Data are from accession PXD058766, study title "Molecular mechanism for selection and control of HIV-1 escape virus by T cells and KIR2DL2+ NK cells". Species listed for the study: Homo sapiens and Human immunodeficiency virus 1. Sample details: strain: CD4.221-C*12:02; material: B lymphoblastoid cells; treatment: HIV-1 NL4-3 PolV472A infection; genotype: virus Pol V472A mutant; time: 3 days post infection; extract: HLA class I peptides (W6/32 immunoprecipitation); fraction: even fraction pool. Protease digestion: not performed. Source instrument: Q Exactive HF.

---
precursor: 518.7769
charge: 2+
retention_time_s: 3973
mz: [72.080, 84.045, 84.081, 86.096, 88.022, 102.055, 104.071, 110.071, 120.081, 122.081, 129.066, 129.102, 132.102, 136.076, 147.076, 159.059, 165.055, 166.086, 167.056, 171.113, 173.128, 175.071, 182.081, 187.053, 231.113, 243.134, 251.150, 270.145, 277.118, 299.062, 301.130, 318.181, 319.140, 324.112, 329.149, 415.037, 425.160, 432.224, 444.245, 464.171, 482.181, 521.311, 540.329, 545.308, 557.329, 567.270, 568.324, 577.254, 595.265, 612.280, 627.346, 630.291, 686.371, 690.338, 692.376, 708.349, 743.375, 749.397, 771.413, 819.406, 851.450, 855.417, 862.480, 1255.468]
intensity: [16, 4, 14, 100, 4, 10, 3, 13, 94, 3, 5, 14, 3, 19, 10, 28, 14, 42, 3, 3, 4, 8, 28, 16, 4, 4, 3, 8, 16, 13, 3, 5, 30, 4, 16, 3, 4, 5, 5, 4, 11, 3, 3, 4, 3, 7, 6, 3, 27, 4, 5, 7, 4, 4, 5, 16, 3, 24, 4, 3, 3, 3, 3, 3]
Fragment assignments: 182.081: y1 | 319.140: y2 | 432.224: y3 | 545.308: y4 | 692.376: y5 | 749.397: y6 | 862.480: y7 | 175.071: b2 | 301.130: y2-H2O | 270.145: b3-H2O | 147.076: a2 | 171.113: internal IG | 251.150: internal IH | 318.181: internal IGF | 86.096: immonium L/I | 110.071: immonium H | 120.081: immonium F | 136.076: immonium Y
Top hit: SSIGFLIHY, 99%
Formula: C50H73N11O13
Theoretical neutral mass: 1035.5389 Da
Explained intensity: 49%
Order taken from the database: none